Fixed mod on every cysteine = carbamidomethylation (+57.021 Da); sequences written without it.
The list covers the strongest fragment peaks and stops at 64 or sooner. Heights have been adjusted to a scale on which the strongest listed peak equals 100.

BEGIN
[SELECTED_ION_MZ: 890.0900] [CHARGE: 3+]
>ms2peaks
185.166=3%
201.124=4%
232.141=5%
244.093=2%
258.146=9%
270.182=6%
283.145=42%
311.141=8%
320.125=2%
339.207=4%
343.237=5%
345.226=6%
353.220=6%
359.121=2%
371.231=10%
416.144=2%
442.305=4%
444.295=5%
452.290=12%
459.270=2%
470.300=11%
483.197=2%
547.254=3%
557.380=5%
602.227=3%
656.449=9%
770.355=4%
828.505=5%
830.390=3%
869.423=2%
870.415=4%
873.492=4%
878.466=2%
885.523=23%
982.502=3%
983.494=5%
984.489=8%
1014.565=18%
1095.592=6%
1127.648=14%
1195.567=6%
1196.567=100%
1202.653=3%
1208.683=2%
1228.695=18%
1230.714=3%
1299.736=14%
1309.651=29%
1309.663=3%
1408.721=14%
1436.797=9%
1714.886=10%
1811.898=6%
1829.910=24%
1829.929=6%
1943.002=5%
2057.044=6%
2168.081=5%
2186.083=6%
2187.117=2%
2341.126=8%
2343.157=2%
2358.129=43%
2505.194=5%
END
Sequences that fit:
1. YFGDENIN[Deamidated]YDHATLEGGDVLVIGR	very likely
2. YFGDEN[Deamidated]INYDHATLEGGDVLVIGR	long shot
Formula: C118H174N30O41
Calculated monoisotopic mass: 2667.2453 Da
Error: +1.1 ppm
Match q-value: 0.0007
Fragment ions (first sequence): 232.141 is y2 | 244.093 is internal-EN | 270.182 is internal-VIG | 283.145 is a2 | 311.141 is b2 | 320.125 is internal-FGD | 345.226 is y3 | 359.121 is internal-DEN | 416.144 is internal-GDEN | 444.295 is y4 | 483.197 is b4 | 557.380 is y5 | 656.449 is y6 | 828.505 is y8 | 885.523 is y9 | 1014.565 is y10 | 1127.648 is y11 | 1228.695 is y12 | 1299.736 is y13 | 1436.797 is y14 | 1714.886 is y16 | 1811.898 is y17-H2O | 1829.910 is y17 | 1943.002 is y18 | 2057.044 is y19 | 2168.081 is y20-H2O | 2186.083 is y20 | 2341.126 is y22-NH3 | 2358.129 is y22 | 2505.194 is y23

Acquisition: The sample was taken from Enterobacter cloacae. Sample conditions: strain: ATCC 23355; material: cell lysate; extract: streptavidin enrichment of click-labelled proteins. Digestion: trypsin. Acquisition instrument: Q Exactive Plus. The software merged each recognised isotope cluster into one peak at charge 1.